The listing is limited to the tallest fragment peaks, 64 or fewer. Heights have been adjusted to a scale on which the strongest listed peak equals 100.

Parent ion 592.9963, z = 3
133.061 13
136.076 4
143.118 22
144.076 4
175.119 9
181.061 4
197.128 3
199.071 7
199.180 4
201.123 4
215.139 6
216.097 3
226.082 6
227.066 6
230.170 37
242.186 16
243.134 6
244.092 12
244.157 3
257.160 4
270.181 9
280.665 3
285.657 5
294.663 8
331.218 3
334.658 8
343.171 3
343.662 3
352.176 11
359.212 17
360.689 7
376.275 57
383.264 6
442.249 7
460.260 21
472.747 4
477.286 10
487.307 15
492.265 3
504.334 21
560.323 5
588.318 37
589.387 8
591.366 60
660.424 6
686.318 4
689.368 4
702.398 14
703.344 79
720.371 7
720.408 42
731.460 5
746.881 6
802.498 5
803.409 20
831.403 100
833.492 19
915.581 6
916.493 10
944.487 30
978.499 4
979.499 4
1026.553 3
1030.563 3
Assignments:
- 376.275: y1
- 504.334: y2
- 591.366: y3
- 720.408: y4
- 833.492: y5
- 359.212: b1
- 460.260: b2
- 588.318: b3
- 703.344: b4
- 831.403: b5
- 944.487: b6
- 487.307: y2-NH3
- 244.157: y2-NH3 2+
- 702.398: y4-H2O
- 442.249: b2-H2O
- 686.318: b4-NH3
- 331.218: a1
- 560.323: a3
- 803.409: a5
- 916.493: a6
- 215.139: LE-CO internal
- 216.097: SQ internal
- 243.134: LE internal
- 244.092: QD internal
- 230.170: whole tag
Suggested sequence: [TMT6plex]-ETQDQLLESQK[TMT6plex]
How sure: very strong
Mods: a TMT 6/10/11-plex tag on the N-terminus and a TMT 6/10/11-plex tag on K11 | Elemental formula: C70[13C]8H131N17[15N]2O27 | Calculated monoisotopic mass: 1775.9671 Da | Error: -0.0 ppm | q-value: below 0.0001 | Organism: Drosophila melanogaster | Measured neutral mass: 1775.967 Da | Residues whose order the peaks leave open: none

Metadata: This sample is of Drosophila melanogaster origin. The protease used was trypsin. MS instrument: Orbitrap Fusion | fragmentation: HCD.